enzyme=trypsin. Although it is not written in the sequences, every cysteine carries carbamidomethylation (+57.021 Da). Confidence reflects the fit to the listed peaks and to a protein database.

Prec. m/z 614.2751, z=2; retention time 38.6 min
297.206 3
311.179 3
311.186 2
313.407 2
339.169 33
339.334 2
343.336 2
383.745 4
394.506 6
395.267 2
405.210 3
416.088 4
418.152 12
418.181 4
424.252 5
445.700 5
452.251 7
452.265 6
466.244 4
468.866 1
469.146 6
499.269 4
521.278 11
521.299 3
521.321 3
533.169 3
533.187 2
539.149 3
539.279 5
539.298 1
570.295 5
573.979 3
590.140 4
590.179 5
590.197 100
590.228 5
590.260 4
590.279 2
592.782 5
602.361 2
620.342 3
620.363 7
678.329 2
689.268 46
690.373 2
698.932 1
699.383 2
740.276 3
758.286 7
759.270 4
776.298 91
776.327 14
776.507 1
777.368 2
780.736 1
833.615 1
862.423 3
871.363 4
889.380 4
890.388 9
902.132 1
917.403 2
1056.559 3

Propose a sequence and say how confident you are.
#1 (-17.03)-QNLLSVGDY(+79.97)R	0.99

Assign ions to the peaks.
590.197 (y4), 776.298 (y6), 689.268 (y5), 339.169 (b3), 418.152 (y2), 521.278 (b5-18), 758.286 (y6-18), 452.251 (b4), 539.279 (b5), 871.363 (y7-18), 416.088 (int. GDY(+79.97)), 759.270 (y6-17), 889.380 (y7), 620.342 (b6-18), 533.169 (y3)

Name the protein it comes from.
SWI/SNF-related matrix-associated actin-dependent regulator of chromatin subfamily A member 5 (SMARCA5, O60264), residues 133 to 142.

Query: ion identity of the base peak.
The ion at m/z 590.197 is y4, corresponding to the last 4 residues (GDYR), charge 1+.

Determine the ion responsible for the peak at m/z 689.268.
m/z 689.268, ion y5, the last 5 residues (VGDYR), charge 1+.